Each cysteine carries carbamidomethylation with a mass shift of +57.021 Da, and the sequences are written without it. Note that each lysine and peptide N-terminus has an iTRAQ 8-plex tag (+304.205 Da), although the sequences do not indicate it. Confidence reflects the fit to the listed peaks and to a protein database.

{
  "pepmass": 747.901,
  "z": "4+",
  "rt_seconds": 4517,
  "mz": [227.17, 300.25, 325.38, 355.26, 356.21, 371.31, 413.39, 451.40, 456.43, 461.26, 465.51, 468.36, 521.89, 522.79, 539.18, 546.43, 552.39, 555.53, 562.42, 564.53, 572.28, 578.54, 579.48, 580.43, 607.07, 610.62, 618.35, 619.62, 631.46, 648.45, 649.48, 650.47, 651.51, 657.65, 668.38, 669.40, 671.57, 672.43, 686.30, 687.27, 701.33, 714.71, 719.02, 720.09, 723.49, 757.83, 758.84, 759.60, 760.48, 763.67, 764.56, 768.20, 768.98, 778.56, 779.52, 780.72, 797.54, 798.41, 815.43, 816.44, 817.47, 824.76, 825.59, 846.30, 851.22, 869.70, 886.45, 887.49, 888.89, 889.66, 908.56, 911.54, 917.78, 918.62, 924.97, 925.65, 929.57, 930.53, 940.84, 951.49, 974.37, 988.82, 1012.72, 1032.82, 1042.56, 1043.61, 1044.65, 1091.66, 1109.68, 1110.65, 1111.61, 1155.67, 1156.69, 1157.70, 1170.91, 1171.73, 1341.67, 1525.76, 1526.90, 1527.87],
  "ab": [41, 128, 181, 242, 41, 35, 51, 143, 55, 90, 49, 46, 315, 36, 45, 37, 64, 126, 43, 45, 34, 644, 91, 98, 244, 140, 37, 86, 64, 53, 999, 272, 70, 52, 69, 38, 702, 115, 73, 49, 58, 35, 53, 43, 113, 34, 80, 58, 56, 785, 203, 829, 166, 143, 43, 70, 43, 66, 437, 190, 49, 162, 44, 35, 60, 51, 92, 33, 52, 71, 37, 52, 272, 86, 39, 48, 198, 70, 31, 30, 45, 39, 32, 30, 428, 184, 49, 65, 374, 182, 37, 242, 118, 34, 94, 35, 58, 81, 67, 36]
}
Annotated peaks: 451.40 = y1; 552.39 = y2; 649.48 = y3; 325.38 = y3^2+; 778.56 = y4; 925.65 = y5; 1012.72 = y6; 1109.68 = y7; 555.53 = y7^2+; 619.62 = y8^2+; 768.20 = y11^2+; 824.76 = y12^2+; 917.78 = y14^2+; 468.36 = b1; 929.57 = b5; 1042.56 = b6; 521.89 = b6^2+; 1155.67 = b7; 578.54 = b7^2+; 607.07 = b8^2+; 1341.67 = b9; 671.57 = b9^2+; 1525.76 = b11; 763.67 = b11^2+; 1170.91 = b18^2+; 631.46 = y3-H2O; 1091.66 = y7-H2O; 723.49 = y10-H2O^2+; 798.41 = b4-H2O; 911.54 = b5-H2O; 701.33 = a3; 650.47 = y3 M+1; 779.52 = y4 M+1; 930.53 = b5 M+1; 1043.61 = b6 M+1; 1110.65 = y7 M+1; 1156.69 = b7 M+1; 1526.90 = b11 M+1
Peptide call: YM(+15.99)NSLLIGELAPEQPSFEPTK - very high, 99%
Mods: oxidation on M2
Chemical formula: C121[13C]14H214N30[15N]2O41S
Backbone bonds with an ion: 16 of 20
Source protein: Acyl-CoA (8-3)-desaturase (Fads1, Q920R3)
Observed mass: 2987.575 Da
Residues whose order the peaks leave open: M2-L5, P12-E13

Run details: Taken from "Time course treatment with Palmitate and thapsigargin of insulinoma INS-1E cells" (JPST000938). Species: Rattus rattus. The sample: material: INS-1E insulinoma cells; strain: INS-1E. The protease used was trypsin. The measurements used LTQ Orbitrap Velos as the mass spectrometer and CID for fragmentation. Fragment masses are of low resolution, good to about 0.5 m/z.